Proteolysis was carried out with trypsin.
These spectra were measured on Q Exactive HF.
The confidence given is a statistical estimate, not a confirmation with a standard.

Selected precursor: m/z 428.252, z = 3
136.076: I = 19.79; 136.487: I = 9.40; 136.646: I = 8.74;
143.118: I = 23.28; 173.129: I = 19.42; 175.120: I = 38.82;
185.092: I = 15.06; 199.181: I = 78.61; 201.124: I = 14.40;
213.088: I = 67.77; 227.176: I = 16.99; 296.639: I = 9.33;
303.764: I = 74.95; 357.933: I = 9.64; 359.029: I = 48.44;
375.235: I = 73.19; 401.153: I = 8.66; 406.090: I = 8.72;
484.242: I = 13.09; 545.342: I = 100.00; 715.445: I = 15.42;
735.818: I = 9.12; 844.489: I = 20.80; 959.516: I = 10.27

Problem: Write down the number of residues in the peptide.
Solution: The peptide has 12 residues.

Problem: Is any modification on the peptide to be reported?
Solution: No modification to report.

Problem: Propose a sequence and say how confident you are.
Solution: LLPDEGLGLSIR
ID confidence: 99%

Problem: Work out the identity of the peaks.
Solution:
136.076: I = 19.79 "?"; 136.487: I = 9.40 "?"; 136.646: I = 8.74 "?";
143.118: I = 23.28 "?"; 173.129: I = 19.42 "internal LS-CO"; 175.120: I = 38.82 "y1";
185.092: I = 15.06 "internal PD-CO"; 199.181: I = 78.61 "a2"; 201.124: I = 14.40 "internal LS";
213.088: I = 67.77 "internal PD"; 227.176: I = 16.99 "b2"; 296.639: I = 9.33 "?";
303.764: I = 74.95 "?"; 357.933: I = 9.64 "?"; 359.029: I = 48.44 "?";
375.235: I = 73.19 "y3"; 401.153: I = 8.66 "?"; 406.090: I = 8.72 "?";
484.242: I = 13.09 "?"; 545.342: I = 100.00 "y5"; 715.445: I = 15.42 "y7";
735.818: I = 9.12 "?"; 844.489: I = 20.80 "y8"; 959.516: I = 10.27 "y9"

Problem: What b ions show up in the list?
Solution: b2.

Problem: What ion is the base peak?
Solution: For m/z 545.342, the assignment is y5: the last 5 residues (GLSIR), charge 1+.

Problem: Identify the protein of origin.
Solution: Bactericidal permeability-increasing protein (BPI, A0A3Q2KYS2), residues 97 to 108.

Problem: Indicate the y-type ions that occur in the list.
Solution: y1, y3, y5, y7, y8 and y9.